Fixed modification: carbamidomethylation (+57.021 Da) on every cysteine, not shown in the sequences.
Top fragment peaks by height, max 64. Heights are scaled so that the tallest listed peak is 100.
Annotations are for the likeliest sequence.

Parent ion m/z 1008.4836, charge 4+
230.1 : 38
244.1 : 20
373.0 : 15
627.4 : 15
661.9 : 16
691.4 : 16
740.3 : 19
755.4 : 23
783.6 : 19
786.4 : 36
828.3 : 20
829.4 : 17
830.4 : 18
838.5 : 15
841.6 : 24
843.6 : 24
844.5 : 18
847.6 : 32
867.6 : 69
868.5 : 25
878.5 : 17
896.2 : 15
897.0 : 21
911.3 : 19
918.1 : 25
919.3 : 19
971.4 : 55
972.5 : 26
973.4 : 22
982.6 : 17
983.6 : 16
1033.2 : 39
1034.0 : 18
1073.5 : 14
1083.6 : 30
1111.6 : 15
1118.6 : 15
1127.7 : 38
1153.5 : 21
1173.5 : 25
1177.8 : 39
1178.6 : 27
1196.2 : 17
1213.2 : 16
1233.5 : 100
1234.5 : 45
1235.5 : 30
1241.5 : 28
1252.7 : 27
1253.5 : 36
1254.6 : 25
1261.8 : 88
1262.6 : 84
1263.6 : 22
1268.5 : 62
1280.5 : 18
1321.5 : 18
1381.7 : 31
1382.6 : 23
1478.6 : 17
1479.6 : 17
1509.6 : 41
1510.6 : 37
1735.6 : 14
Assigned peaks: {"1233.5": "b23^2", "1261.8": "y25^2", "867.6": "y17^2", "971.4": "y9", "1509.6": "b13", "1033.2": "y20^2", "1177.8": "y23^2", "230.1": "b2", "1510.6": "b13+i", "1253.5": "b11", "1381.7": "y13 or b12", "1083.6": "y21^2", "1252.7": "y25-H2O^2", "972.5": "y9+i", "1254.6": "b11+i", "918.1": "y18^2", "1173.5": "y11", "841.6": "y25^3", "755.4": "b13^2", "828.3": "b7", "783.6": "y15^2", "1196.2": "y34^3", "1478.6": "y14", "982.6": "y19^2", "1479.6": "y14+i", "1213.2": "y24^2", "691.4": "b12^2 or y13^2", "627.4": "b11^2"}
Best match: TQSEESR[Label:13C(6)15N(4)]PQSLQQPATSTTETPASPAHTTPQTQSTSGR[Label:13C(6)15N(4)]
Certainty: 99%
Calculated mass: 4029.9015 Da | Bond coverage: 16 of 37 | From protein: Cyclic AMP-dependent transcription factor ATF-2 (ATF2, P15336) | Residues: 305-342 | Organism: Homo sapiens | Observed mass: 4029.905 Da

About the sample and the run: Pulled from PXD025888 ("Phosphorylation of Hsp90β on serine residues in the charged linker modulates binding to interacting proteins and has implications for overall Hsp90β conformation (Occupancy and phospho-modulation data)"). The sample was obtained from Homo sapiens. Analysis was carried out on Orbitrap Fusion. Fragment masses are of low resolution, good to about 0.5 m/z.